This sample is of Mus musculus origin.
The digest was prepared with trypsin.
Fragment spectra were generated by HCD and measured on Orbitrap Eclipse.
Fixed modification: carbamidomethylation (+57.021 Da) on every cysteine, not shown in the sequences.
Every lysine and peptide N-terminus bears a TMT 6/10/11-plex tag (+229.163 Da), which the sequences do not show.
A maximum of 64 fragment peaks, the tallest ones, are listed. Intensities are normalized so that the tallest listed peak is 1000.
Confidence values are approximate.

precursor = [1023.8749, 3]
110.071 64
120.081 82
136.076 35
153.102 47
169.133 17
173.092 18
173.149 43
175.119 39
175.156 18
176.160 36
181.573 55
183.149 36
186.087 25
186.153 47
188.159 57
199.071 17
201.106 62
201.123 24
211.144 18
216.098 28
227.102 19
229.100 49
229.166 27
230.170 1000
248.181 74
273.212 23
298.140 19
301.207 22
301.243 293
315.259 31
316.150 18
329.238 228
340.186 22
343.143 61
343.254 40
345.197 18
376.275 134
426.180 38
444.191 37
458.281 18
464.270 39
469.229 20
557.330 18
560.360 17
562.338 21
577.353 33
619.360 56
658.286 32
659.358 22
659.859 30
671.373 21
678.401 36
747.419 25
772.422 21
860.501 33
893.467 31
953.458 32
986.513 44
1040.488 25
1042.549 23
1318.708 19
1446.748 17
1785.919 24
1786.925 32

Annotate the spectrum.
[(376.275, "y1"), (562.338, "y3"), (619.360, "y4"), (747.419, "y5"), (860.501, "y6"), (659.358, "y9++"), (1446.748, "y10"), (1785.919, "y13"), (893.467, "y13++"), (1042.549, "y16++"), (329.238, "b1"), (557.330, "b3"), (671.373, "b4"), (772.422, "b5"), (986.513, "b7"), (301.243, "a1"), (298.140, "int TVD-H2O"), (316.150, "int TVD"), (340.186, "int PIE"), (343.143, "int PMN"), (444.191, "int PMNT"), (469.229, "int PIEE"), (658.286, "int PMNTVD"), (230.170, "cleaved tag"), (659.859, "y9++ iso1"), (1786.925, "y13 iso1")]

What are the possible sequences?
VPMNTVDLGQPIEEWRDLQGGEK [99%]

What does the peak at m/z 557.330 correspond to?
m/z 557.330: b3, the first 3 residues (VPM), charge 1+.